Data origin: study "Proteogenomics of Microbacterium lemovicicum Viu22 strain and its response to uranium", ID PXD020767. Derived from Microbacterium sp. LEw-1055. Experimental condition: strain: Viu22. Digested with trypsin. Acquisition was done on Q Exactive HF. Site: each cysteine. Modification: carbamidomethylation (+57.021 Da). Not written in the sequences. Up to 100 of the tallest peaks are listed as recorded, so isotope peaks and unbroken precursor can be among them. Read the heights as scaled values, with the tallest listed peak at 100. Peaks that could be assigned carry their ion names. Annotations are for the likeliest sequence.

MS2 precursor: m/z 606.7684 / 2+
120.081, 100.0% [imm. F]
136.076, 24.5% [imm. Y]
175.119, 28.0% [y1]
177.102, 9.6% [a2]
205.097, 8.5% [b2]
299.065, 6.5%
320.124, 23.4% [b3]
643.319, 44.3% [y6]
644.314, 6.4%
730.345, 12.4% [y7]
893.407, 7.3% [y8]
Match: FGDYSPQGADR [secure, 99%]
PTMs: none; Calculated mass: 1211.5207 Da; Bonds covered: 5 of 10; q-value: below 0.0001; Order taken from the database: F1-G2, P6-D10